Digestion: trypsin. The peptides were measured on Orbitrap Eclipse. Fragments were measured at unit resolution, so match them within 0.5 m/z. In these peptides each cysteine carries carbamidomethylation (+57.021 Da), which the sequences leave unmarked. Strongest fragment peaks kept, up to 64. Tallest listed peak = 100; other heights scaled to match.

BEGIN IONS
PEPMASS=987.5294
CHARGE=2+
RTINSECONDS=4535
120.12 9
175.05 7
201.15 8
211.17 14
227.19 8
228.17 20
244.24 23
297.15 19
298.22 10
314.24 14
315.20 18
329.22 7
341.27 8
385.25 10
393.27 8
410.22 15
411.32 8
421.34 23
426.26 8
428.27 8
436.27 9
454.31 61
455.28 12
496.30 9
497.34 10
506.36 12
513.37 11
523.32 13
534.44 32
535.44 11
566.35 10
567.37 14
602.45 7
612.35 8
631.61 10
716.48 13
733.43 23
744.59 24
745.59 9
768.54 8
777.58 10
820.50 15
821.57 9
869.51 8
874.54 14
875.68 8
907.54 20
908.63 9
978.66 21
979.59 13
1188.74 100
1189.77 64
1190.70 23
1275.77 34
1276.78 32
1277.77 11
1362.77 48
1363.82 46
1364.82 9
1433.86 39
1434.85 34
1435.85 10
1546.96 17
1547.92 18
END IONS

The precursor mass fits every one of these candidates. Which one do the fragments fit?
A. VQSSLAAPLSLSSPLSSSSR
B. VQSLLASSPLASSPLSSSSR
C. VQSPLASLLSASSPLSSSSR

Best fit: B
Matched b and y ion counts: 8 for A, 16 for B and 9 for C.

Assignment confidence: high
Fragment assignments:
  175.05 y1
  211.17 b2-NH3
  228.17 b2
  244.24 y2-H2O
  297.15 b3-H2O
  315.20 b3
  410.22 b4-H2O
  428.27 b4
  436.27 y4
  506.36 y5-NH3
  513.37 a5
  523.32 y5
  612.35 b6
  716.48 y7-NH3
  733.43 y7
  768.54 b8-H2O
  820.50 y8
  821.57 y8 isotope
  907.54 y9
  908.63 y9 isotope
  1188.74 y12
  1189.77 y12 isotope
  1275.77 y13
  1276.78 y13 isotope
  1362.77 y14
  1363.82 y14 isotope
  1433.86 y15
  1434.85 y15 isotope
  1546.96 y16
  1547.92 y16 isotope